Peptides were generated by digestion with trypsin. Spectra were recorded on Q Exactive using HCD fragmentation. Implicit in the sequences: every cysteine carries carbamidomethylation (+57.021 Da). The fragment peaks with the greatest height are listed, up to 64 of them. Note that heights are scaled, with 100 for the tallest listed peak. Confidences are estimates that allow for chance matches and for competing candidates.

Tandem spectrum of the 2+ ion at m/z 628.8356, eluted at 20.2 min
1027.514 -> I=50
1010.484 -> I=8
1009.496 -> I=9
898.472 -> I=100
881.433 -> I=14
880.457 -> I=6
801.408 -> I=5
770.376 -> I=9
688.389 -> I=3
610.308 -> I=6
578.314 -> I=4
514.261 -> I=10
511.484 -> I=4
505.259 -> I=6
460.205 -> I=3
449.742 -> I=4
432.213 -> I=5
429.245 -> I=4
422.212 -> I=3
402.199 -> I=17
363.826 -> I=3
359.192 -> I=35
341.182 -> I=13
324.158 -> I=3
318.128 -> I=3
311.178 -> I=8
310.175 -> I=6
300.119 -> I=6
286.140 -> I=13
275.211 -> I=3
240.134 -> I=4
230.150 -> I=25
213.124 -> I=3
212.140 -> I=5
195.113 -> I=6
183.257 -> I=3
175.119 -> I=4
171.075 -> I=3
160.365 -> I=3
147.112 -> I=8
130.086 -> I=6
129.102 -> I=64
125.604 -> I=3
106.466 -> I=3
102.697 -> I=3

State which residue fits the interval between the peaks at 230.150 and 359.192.
The gap is 129.042, which matches glutamate (E), residue mass 129.043.

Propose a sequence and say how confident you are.
TKEPSREGPQK, probability 99%

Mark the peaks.
129.10 = y1-H2O; 130.09 = y1-NH3; 147.11 = y1; 212.14 = b2-H2O; 213.12 = b2-NH3; 230.15 = b2; 341.18 = b3-H2O; 359.19 = b3; 429.25 = y4; 449.74 = y8²⁺; 505.26 = y9-H2O²⁺; 514.26 = y9²⁺; 578.31 = y10²⁺; 880.46 = y8-H2O; 898.47 = y8; 1009.50 = y9-H2O; 1010.48 = y9-NH3; 1027.51 = y9

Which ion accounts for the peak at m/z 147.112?
For m/z 147.112, the assignment is y1: the last residue (K), charge 1+.

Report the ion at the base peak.
The peak at m/z 898.472 is y8: the last 8 residues (PSREGPQK), charge 1+.